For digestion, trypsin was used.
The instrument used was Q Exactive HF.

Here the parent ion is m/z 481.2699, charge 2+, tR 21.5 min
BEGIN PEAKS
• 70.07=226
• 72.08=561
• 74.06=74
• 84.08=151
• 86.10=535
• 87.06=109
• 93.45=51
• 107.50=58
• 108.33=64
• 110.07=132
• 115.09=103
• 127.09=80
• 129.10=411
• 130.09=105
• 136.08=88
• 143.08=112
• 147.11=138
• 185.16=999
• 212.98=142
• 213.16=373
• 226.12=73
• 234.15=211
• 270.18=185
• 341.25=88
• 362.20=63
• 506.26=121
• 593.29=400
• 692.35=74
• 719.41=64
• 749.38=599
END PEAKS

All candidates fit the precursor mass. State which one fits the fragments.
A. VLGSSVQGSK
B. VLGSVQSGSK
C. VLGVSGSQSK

Which one? C, VLGVSGSQSK. Matching the b and y ions to the spectrum gives 6 for A, 7 for B and 9 for C.

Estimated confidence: secure
Ions assigned:
m/z 72.08: imm(V)
m/z 84.08: imm(K-NH3)
m/z 86.10: imm(L/I)
m/z 129.10: y1-H2O
m/z 130.09: y1-NH3
m/z 147.11: y1
m/z 185.16: a2
m/z 213.16: b2
m/z 234.15: y2
m/z 270.18: b3
m/z 362.20: y3
m/z 506.26: y5
m/z 593.29: y6
m/z 692.35: y7
m/z 749.38: y8